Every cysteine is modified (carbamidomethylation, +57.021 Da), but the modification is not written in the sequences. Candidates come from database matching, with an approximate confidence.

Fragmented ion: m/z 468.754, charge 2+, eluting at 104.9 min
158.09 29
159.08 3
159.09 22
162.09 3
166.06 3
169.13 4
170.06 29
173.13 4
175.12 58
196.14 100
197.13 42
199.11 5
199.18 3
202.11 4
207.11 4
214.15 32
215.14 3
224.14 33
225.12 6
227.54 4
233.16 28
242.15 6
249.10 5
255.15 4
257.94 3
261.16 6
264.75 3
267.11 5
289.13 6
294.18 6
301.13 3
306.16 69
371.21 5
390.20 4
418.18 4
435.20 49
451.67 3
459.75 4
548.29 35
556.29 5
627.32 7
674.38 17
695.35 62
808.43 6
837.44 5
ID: QLFIEMR
Probability correct: 99%
Modified residues: none; Formula: C42H69N11O11S; Bond coverage: 5 of 6; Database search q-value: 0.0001; Precursor neutral mass: 935.493 Da
Ion assignments: {"158.09": "y1-NH3", "175.12": "y1", "214.15": "a2", "224.14": "b2-H2O", "225.12": "b2-NH3", "233.16": "LF-CO internal", "242.15": "b2", "261.16": "LF internal", "289.13": "y2-NH3", "306.16": "y2", "371.21": "b3-H2O", "390.20": "FIE internal", "418.18": "y3-NH3", "435.20": "y3", "459.75": "prec-H2O++", "548.29": "y4", "695.35": "y5"}

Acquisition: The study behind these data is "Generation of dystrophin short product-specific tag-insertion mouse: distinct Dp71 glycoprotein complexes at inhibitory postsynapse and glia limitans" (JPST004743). Species: Mus musculus. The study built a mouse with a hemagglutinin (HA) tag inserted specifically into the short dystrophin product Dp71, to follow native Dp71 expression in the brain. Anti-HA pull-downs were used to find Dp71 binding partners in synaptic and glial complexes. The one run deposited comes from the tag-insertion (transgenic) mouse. Anti-HA immunoprecipitation of Dp71 complexes from adult mouse brain tissue; LC-MS/MS on a Q Exactive. The digestion used trypsin. Fragmentation by HCD; spectra measured on Q Exactive.